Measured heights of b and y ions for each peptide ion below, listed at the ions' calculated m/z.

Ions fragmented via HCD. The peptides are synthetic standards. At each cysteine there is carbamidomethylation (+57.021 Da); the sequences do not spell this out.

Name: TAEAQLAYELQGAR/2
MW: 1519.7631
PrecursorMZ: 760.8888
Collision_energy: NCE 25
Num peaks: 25
173.092 23 b2
175.119 5 y1
246.156 5 y2
302.135 25 b3
303.178 21 y3
373.172 16 b4
431.236 15 y4
501.230 17 b5
544.320 18 y5
574.807 3 y10²⁺
610.325 2 y11²⁺
614.314 26 b6
673.363 28 y6
674.846 3 y12²⁺
685.352 15 b7
836.426 69 y7
848.415 6 b8
907.463 100 y8
977.457 6 b9
1020.547 56 y9
1090.542 3 b10
1148.606 28 y10
1218.600 2 b11
1219.643 17 y11
1348.686 6 y12

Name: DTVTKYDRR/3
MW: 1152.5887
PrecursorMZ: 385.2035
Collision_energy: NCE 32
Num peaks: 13
166.114 12 y2²⁺
175.119 35 y1
217.082 11 b2
305.159 6 y4²⁺
331.220 25 y2
369.206 22 y5²⁺
419.730 100 y6²⁺
446.247 4 y3
469.264 64 y7²⁺
519.788 8 y8²⁺
609.310 5 y4
737.405 2 y5
838.453 2 y6

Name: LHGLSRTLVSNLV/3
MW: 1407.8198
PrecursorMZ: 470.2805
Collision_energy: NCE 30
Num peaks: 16
118.086 58 y1
231.170 9 y2
251.150 72 b2
308.172 7 b3
383.222 5 b7²⁺
421.256 4 b4
439.764 33 b8²⁺
489.298 56 b9²⁺
532.814 47 b10²⁺
589.836 100 b11²⁺
646.378 14 b12²⁺
765.437 2 b7
878.521 5 b8
977.589 4 b9
1064.621 7 b10
1178.664 19 b11

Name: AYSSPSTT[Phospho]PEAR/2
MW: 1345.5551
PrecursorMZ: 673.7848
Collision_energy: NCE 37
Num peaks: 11
175.119 11 y1
235.108 43 b2
246.156 27 y2
322.140 9 b3
469.703 23 y8²⁺
472.251 100 y4
513.219 4 y9²⁺
754.313 5 y6
938.398 20 y8
1025.430 3 y9
1112.462 9 y10

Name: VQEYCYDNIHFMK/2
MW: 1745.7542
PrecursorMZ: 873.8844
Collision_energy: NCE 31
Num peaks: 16
147.113 16 y1
228.134 100 b2
278.153 20 y2
357.177 51 b3
425.222 26 y3
520.240 5 b4
562.281 49 y4
614.268 4 y9²⁺
675.365 5 y5
695.800 4 y10²⁺
789.408 17 y6
904.435 22 y7
1067.498 32 y8
1227.529 46 y9
1390.592 26 y10
1519.634 33 y11

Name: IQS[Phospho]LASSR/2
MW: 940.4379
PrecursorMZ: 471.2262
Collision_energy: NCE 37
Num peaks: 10
175.119 22 y1
242.150 18 b2
262.151 17 y2
267.156 6 y5²⁺
349.183 58 y3
409.148 3 b3
414.684 2 y7²⁺
420.220 100 y4
533.304 52 y5
700.303 9 y6

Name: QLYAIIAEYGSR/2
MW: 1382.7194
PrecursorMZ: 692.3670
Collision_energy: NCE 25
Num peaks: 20
175.119 2 y1
242.150 35 b2
262.151 3 y2
319.172 8 y3
405.213 20 b3
454.745 2 y8²⁺
476.250 19 b4
482.236 17 y4
571.796 2 y10²⁺
589.334 13 b5
611.278 22 y5
682.315 79 y6
702.419 5 b6
773.456 2 b7
795.400 100 y7
902.498 1 b8
908.484 42 y8
979.521 40 y9
1142.584 63 y10
1255.668 2 y11

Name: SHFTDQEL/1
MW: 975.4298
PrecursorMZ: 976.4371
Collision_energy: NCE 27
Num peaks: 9
225.098 90 b2
372.167 100 b3
473.214 34 b4
588.241 73 b5
605.278 19 y5
716.300 54 b6
752.346 20 y6
845.342 89 b7
889.405 9 y7

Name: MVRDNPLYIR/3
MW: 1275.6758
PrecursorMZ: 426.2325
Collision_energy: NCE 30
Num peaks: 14
175.119 22 y1
288.203 11 y2
308.647 6 b5²⁺
331.205 7 y5²⁺
357.174 8 b6²⁺
387.217 2 b3
451.266 100 y3
502.244 5 b4
523.791 8 y8²⁺
564.350 18 y4
573.325 19 y9²⁺
616.287 87 b5
661.403 8 y5
826.424 2 b7

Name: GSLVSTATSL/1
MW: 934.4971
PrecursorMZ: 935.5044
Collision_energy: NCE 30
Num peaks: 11
219.134 27 y2
258.145 100 b3
320.182 49 y3
357.213 84 b4
391.219 12 y4
444.245 47 b5
492.266 16 y5
545.293 20 b6
579.298 18 y6
616.330 31 b7
717.378 22 b8

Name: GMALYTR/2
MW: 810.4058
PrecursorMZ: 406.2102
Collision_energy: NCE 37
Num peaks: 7
175.119 71 y1
189.069 64 b2
260.106 14 b3
276.167 18 y2
439.230 66 y3
552.314 52 y4
623.351 100 y5

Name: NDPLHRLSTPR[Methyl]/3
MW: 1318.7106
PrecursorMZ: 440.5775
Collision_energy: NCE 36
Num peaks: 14
189.135 10 y1
230.077 8 b2
286.187 4 y2
294.179 3 y5²⁺
327.130 1 b3
372.230 11 y6²⁺
387.235 2 y3
423.733 2 b7²⁺
440.759 75 y7²⁺
474.267 5 y4
497.301 58 y8²⁺
545.828 100 y9²⁺
587.351 9 y5
603.341 1 y10²⁺

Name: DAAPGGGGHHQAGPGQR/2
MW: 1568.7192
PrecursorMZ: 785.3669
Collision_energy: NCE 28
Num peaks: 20
175.119 3 y1
187.071 4 b2
258.108 3 b3
457.252 3 y4
514.273 7 y5
522.758 1 y10²⁺
579.779 3 y12²⁺
585.310 6 y6
656.816 100 y14²⁺
692.335 20 y15²⁺
713.369 6 y7
720.306 5 b9
727.853 20 y16²⁺
850.428 9 y8
857.365 4 b10
985.423 5 b11
1056.461 3 b12
1113.482 3 b13
1215.573 2 y13
1312.625 6 y14